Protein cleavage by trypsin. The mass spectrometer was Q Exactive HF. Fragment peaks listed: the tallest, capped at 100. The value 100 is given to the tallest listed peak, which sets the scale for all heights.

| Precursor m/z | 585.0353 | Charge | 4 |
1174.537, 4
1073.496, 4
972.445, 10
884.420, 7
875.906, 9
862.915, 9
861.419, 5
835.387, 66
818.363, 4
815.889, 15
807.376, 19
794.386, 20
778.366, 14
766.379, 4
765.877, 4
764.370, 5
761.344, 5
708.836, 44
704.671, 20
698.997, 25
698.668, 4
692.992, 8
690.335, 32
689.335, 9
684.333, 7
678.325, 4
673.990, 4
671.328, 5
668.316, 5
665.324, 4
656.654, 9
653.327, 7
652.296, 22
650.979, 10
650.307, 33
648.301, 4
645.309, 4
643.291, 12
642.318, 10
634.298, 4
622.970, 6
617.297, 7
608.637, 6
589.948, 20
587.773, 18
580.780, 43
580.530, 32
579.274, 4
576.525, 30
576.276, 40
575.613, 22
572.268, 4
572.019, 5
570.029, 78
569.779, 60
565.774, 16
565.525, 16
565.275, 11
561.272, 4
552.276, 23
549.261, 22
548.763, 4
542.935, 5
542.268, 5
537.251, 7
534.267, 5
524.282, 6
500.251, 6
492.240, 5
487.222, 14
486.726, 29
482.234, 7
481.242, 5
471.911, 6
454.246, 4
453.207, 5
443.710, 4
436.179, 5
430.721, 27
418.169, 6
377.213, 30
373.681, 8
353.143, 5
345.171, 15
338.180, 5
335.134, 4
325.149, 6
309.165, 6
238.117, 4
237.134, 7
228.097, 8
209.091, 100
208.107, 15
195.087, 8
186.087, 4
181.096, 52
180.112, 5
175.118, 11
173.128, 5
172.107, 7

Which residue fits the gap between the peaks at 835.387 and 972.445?
A residue mass of 137.059, that of histidine (H), matches the observed gap of 137.058.

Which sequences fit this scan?
- QPGSTVHGR[Deamidated]LETTHGQTGDTTR | fairly confident

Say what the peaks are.
209.091 (b2-NH3+), 835.387 (y8+), 708.836 (y13++), 580.780 (prec-NH3++++), 650.307 (y6+), 580.530 (prec-H2O++++), 377.213 (y3+), 486.726 (y9++), 552.276 (b6-H2O+), 549.261 (y5+), 652.296 (y12++), 704.671 (y20+++), 589.948 (y16+++), 807.376 (y15-NH3++), 587.773 (y11++), 345.171 (b7-H2O++), 815.889 (y15++), 208.107 (b2-H2O+), 778.366 (y7+), 643.291 (y12-H2O++), 175.118 (y1+), 972.445 (y9+), 689.335 (b7-H2O+), 656.654 (y18+++), 875.906 (y16-NH3++), 373.681 (b8-H2O++), 195.087 (int HG), 537.251 (y10++), 884.420 (y16++), 237.134 (int VH), 622.970 (y17+++), 492.240 (y4+), 453.207 (b5-H2O+), 353.143 (b4-NH3+), 338.180 (int TVH), 764.370 (b8+), 761.344 (y7-NH3+), 1073.496 (y10+), 818.363 (y8-NH3+), 1174.537 (y11+), 186.087 (int GQ)

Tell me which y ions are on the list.
y1, y3, y4, y5, y6, y7, y8, y9, y10, y11, y12, y13, y15, y16, y17, y18 and y20.

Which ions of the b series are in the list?
b8.

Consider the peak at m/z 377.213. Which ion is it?
That's y3+ at m/z 377.213, in other words the last 3 residues (TTR), charge 1+.

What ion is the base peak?
The peak at m/z 209.091 is the ion b2-NH3+, which here means the first 2 residues (QP), charge 1+ after loss of ammonia.